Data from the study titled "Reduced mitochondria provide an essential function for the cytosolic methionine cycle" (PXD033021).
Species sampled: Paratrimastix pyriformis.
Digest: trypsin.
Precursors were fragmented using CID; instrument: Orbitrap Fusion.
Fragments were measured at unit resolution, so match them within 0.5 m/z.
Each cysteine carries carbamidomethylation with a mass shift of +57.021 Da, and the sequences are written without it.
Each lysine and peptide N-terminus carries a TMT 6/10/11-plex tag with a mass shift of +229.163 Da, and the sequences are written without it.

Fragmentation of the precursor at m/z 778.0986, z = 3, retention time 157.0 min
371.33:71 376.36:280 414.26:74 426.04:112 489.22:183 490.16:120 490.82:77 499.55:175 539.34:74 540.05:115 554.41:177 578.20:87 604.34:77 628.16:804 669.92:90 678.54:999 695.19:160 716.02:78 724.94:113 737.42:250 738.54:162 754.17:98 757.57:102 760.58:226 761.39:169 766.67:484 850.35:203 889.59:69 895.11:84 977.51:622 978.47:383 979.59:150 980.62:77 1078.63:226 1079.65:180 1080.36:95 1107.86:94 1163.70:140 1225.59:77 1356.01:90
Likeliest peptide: ALPLILEQFTPTATDGM[+15.9949]IR 90%
Calculated monoisotopic mass: 2331.2711 Da
Precursor error: +1.2 ppm
Intensity explained: 57%
Backbone bonds with an ion: 6 of 18
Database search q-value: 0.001
Protein's organism: Paratrimastix pyriformis
Specificity: one end was not made by the enzyme
Fragment matches: y9 at 977.51 | y9²⁺ at 489.22 | y10 at 1078.63 | y10²⁺ at 540.05 | y11 at 1225.59 | b2 at 414.26 | b5 at 737.42 | b6 at 850.35 | b6²⁺ at 426.04 | b8 at 1107.86 | b8²⁺ at 554.41 | b9²⁺ at 628.16 | b10 at 1356.01 | b10²⁺ at 678.54 | y11-H2O²⁺ at 604.34 | y9 13C at 978.47